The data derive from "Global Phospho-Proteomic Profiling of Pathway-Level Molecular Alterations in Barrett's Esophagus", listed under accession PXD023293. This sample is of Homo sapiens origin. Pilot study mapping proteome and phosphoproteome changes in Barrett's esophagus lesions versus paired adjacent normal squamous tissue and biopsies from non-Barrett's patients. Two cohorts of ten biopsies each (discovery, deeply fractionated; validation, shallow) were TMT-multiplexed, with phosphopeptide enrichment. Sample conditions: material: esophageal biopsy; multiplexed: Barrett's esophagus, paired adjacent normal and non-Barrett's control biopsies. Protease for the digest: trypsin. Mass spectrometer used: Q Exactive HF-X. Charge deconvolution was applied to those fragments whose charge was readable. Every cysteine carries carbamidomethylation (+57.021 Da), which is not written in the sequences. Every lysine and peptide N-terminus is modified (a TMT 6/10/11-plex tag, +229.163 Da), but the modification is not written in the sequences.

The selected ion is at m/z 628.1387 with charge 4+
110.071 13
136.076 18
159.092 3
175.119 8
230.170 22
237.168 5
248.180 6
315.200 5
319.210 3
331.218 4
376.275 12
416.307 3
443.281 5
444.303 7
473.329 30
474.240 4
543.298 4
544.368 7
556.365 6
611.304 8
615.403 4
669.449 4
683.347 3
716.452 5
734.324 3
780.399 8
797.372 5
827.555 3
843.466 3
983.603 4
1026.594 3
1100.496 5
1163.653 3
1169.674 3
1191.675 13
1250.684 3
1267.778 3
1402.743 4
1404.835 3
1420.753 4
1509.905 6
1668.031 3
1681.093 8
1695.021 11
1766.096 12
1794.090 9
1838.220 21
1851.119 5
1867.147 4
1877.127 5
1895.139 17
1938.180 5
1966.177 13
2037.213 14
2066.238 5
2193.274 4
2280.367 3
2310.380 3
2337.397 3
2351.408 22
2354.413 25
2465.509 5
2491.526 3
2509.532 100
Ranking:
* TIPITREEKPAVTAAPK (99%)
Modified residues: only the fixed ones; Formula: C105[13C]12H200N25[15N]3O31; Theoretical neutral mass: 2508.5248 Da; Bonds covered: 10 of 16; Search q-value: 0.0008; Protein's organism: Homo sapiens; Neutral mass: 2508.526 Da
What each peak is: {"376.275": "y1", "473.329": "y2", "237.168": "y2++", "544.368": "y3", "615.403": "y4", "716.452": "y5", "983.603": "y8", "2066.238": "y15", "331.218": "b1", "444.303": "b2", "1169.674": "b8", "1695.021": "b11", "1794.090": "b12", "1895.139": "b13", "1966.177": "b14", "2037.213": "b15", "1509.905": "b9-NH3", "1877.127": "b13-H2O", "416.307": "a2", "1766.096": "a12", "1867.147": "a13", "1938.180": "a14", "2509.532": "precursor", "230.170": "cleaved tag"}